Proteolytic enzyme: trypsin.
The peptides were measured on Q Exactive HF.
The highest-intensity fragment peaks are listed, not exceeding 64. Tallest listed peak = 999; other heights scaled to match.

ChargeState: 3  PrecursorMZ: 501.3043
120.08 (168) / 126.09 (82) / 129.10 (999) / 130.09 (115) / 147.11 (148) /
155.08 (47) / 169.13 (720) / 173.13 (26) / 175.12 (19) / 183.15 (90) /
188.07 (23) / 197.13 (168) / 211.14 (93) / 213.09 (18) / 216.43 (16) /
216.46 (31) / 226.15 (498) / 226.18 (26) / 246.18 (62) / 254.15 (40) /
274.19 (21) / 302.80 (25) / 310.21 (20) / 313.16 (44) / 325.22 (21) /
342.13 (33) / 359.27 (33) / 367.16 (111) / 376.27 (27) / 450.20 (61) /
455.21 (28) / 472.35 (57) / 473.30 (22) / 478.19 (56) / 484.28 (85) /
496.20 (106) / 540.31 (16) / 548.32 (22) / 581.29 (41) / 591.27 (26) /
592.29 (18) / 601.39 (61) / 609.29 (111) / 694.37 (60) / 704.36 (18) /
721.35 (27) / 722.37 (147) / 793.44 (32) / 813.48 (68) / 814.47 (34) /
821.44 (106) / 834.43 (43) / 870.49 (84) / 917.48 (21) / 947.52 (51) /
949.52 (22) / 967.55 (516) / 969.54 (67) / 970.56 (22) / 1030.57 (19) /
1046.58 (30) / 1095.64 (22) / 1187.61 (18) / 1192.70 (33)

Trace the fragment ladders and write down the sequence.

The neutral mass is 1500.891 Da for the 3+ precursor at m/z 501.3043.

Reading from the C-terminal end, the y series starts at water plus a proton (19.018):
y1 147.11: +128.09 = K
y2 246.18: +99.07 = V
y3 359.27: +113.09 = L/I
y4 472.35: +113.08 = L/I
y5 601.39: +129.04 = E
y7 813.48: +212.09 = a gap that fits D + P (order open)
y8 870.49: +57.01 = G
y9 967.55: +97.06 = P
y10 1095.64: +128.09 = K
y11 1192.70: +97.06 = P
From the last y ion to the intact peptide (MH+): 309.20 = a gap, not read here

b ladder from the N-terminus, baseline proton = 1.007:
b2 211.14: +210.13 = a gap that fits L/I + P (order open)
b3 310.21: +99.07 = V
b? 1030.57: +720.36 = a gap, not read here

Partial sequence: [210.13]VPKPG[212.09]ELLVK. L stands for leucine or isoleucine, which have the same mass.

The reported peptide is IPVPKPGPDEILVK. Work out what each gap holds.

The gap of 210.13 is IP, calculated 210.137.
The gap of 212.09 is PD, calculated 212.080.
The whole peptide comes to 1500.892 Da, against 1500.891 measured.

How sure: 0.99
Interpreted peaks:
- y1 +K, 147.11
- y2 +V, 246.18
- y3 +L, 359.27
- y4 +I, 472.35
- y5 +E, 601.39
- y7 +PD, 813.48
- y8 +G, 870.49
- y9 +P, 967.55
- y9++, 484.28
- y10 +K, 1095.64
- y10++, 548.32
- y11 +P, 1192.70
- b2 +IP, 211.14
- b3 +V, 310.21
- b10, 1030.57
- y1-H2O, 129.10
- y1-NH3, 130.09
- y9-H2O, 949.52
- a2, 183.15
- internal VPK, 325.22
- internal PDE, 342.13
- internal PGPD, 367.16
- internal PDEI, 455.21
- internal PGPDE, 496.20
- internal PGPDEI, 609.29